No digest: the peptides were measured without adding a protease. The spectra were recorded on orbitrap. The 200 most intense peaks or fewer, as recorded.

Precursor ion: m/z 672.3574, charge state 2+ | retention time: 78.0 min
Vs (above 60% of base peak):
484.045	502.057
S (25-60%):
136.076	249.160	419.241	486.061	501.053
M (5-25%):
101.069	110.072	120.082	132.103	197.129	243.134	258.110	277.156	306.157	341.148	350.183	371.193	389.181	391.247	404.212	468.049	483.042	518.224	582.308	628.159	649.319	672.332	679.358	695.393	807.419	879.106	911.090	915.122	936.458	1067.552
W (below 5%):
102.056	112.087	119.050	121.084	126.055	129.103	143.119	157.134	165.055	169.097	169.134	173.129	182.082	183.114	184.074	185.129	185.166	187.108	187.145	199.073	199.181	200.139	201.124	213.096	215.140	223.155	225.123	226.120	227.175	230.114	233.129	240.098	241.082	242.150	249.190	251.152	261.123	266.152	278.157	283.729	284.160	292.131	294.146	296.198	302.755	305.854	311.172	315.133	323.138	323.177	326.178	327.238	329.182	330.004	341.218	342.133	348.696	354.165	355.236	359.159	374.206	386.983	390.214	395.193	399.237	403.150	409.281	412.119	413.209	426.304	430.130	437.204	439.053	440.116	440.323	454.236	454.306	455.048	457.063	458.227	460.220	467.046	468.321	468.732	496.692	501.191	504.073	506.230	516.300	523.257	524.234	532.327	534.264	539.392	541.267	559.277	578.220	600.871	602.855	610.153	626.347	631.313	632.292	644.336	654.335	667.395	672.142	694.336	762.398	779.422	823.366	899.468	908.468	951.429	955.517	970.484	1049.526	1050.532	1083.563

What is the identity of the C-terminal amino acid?
Residue: leucine or isoleucine (L/I).

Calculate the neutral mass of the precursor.
From (m/z − 1.00728) × 2 we get 1342.700 Da.

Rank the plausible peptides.
  YLPAHIPYQEL (secure, 99%)

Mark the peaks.
Imm-E = 102.06, Imm-H = 110.07, y1 = 132.10, Imm-Y = 136.08, y2-H2O = 243.13, a2 = 249.16, b2 = 277.16, b2 M+1 = 278.16, internal-PAH = 306.16, y3-H2O = 371.19, b3 = 374.21, internal-PYQ = 389.18, internal-LPAH = 419.24, internal-PYQE = 518.22, y4-H2O = 534.26, b5 = 582.31, y5-H2O = 631.31, y5-NH3 = 632.29, y5 = 649.32, a6 = 667.40, internal-PAHIPY = 679.36, b6 = 695.39, y6 = 762.40, y7 = 899.47, b8 = 955.52, y9-H2O = 1049.53, y9-H2O M+1 = 1050.53, y9 = 1067.55, b9 = 1083.56

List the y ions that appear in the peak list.
y1, y5, y6, y7 and y9.

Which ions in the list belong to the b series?
b2, b3, b5, b6, b8 and b9.

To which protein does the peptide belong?
Cytospin-A (SPECC1L, Q69YQ0), residues 1053 to 1063; number of other genes with the same peptide: 1.